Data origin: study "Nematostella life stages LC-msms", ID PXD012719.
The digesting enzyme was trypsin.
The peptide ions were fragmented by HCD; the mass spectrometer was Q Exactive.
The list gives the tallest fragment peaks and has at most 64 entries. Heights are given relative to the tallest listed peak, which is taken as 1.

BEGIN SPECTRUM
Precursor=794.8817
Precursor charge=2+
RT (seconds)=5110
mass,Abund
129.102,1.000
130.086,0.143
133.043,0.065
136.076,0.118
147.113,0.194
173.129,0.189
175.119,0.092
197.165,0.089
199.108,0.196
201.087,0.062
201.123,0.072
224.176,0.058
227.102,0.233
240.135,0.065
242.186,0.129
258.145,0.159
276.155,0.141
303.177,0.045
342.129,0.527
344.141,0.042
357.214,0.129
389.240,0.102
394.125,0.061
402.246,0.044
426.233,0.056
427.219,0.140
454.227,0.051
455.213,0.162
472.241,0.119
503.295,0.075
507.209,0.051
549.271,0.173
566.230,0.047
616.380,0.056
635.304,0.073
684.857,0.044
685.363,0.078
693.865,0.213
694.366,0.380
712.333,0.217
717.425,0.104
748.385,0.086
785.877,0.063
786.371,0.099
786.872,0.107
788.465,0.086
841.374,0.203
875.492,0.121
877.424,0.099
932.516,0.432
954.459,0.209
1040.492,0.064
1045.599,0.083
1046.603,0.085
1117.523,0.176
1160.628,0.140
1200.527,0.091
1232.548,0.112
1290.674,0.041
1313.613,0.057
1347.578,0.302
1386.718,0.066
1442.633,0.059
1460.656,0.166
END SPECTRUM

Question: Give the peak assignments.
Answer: 147.11 [y1], 276.16 [y2], 389.24 [y3], 549.27 [y4], 712.33 [y5], 841.37 [y6], 954.46 [y7], 1117.52 [y8], 1232.55 [y9], 1347.58 [y10], 1460.66 [y11], 242.19 [b2], 357.21 [b3], 472.24 [b4], 635.30 [b5], 748.39 [b6], 877.42 [b7], 1040.49 [b8], 1200.53 [b9], 1313.61 [b10], 129.10 [y1-H2O], 130.09 [y1-NH3], 258.15 [y2-H2O], 224.18 [b2-H2O], 454.23 [b4-H2O], 455.21 [b4-NH3], 785.88 [precursor-H2O++], 786.37 [precursor-NH3++], 394.13 [internal DDY], 507.21 [internal LDDY], 566.23 [internal IEYC[Carbamidomethyl]], 133.04 [immonium C(cam)], 136.08 [immonium Y], 786.87 [precursor-NH3++ isotope]

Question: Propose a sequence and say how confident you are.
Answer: KLDDYIEYC[Carbamidomethyl]LEK - confident

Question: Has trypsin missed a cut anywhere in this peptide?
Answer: 1, located after K1.

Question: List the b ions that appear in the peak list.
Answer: b2, b3, b4, b5, b6, b7, b8, b9 and b10.

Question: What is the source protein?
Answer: EF-hand domain-containing protein (NEMVEDRAFT_v1g240187, A7RRJ7), residues 144 to 155.

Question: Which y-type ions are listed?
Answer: y1, y2, y3, y4, y5, y6, y7, y8, y9, y10 and y11.